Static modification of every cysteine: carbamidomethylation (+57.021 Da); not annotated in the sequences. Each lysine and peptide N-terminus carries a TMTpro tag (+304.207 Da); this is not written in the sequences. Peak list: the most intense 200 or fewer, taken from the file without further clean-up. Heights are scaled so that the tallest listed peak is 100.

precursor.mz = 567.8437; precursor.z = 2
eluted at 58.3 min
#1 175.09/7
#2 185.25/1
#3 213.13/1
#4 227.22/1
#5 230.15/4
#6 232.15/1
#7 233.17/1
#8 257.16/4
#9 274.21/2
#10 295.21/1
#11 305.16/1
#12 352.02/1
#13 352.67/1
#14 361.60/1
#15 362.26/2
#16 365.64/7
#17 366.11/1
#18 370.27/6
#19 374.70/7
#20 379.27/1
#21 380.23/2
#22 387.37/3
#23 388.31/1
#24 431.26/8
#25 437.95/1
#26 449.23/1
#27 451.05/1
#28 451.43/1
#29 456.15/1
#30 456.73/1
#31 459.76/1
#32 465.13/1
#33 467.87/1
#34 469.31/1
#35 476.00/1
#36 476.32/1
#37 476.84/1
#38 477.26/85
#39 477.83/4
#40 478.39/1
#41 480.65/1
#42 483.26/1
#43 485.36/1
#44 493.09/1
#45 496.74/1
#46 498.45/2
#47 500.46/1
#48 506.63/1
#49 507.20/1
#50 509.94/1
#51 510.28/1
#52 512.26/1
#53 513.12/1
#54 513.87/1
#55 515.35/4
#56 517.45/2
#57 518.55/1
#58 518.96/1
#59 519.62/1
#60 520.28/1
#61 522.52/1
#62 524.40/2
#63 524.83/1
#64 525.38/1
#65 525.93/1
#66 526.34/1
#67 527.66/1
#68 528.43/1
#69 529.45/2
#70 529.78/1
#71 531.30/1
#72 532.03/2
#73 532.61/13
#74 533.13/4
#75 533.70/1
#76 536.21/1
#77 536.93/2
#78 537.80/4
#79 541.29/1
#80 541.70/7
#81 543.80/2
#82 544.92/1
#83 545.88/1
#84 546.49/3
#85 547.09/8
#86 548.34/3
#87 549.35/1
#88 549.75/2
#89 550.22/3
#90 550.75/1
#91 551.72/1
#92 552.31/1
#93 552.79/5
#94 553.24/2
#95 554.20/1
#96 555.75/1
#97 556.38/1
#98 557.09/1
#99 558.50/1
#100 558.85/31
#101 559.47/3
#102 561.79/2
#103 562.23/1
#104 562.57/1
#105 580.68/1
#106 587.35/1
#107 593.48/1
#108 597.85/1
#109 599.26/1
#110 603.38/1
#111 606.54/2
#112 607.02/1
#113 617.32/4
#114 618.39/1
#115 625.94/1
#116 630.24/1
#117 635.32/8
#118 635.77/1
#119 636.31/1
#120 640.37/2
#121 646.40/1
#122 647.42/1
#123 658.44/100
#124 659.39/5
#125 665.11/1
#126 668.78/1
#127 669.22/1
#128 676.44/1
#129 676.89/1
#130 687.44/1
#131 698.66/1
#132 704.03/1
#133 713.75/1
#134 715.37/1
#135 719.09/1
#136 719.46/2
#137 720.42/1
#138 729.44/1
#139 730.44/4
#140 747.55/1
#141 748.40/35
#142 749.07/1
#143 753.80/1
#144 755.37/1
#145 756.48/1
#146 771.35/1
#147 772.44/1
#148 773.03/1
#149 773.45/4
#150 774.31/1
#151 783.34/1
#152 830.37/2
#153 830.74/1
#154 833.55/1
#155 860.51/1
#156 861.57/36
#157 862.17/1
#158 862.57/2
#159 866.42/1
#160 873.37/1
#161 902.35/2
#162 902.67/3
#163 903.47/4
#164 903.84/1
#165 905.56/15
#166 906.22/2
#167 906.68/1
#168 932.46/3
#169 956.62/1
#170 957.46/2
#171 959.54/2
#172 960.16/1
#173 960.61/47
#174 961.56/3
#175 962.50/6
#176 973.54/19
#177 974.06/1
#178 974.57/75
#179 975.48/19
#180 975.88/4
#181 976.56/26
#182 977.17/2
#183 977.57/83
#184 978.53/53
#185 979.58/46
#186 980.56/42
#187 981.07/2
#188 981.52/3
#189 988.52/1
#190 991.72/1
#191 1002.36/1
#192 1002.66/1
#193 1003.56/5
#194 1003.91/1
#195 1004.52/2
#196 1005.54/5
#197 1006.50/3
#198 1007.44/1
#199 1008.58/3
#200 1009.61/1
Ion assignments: 175.09 -> y(1), 658.44 -> y(6), 773.45 -> y(7), 362.26 -> b(1), 477.26 -> b(2), 548.34 -> b(3), 635.32 -> b(4), 748.40 -> b(5), 861.57 -> b(6), 960.61 -> b(7), 257.16 -> y(2)-NH3, 370.27 -> y(3)-NH3, 617.32 -> b(4)-H2O, 730.44 -> b(5)-H2O, 558.85 -> precursor-H2O++, 549.35 -> b(3) isotope, 618.39 -> b(4)-H2O isotope, 659.39 -> y(6) isotope, 774.31 -> y(7) isotope, 961.56 -> b(7) isotope
Putative peptide: GDASILVR (about even, 50%); or GDASLIVR (about even, 50%)
Measured neutral mass: 1133.673 Da

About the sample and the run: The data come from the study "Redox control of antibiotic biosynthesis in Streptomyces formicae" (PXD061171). Species of origin: Streptomyces formicae. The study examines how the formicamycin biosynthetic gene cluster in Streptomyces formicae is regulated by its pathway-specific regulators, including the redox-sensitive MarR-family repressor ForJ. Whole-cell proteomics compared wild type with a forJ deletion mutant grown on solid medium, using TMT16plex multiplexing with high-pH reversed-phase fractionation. Sample details: material: whole-cell biomass; medium: SFM agar; time: 5 days growth. The peptides come from proteins digested with trypsin. Fragmentation: CID; instrument: Orbitrap Eclipse. Fragment m/z values are accurate only to about 0.5.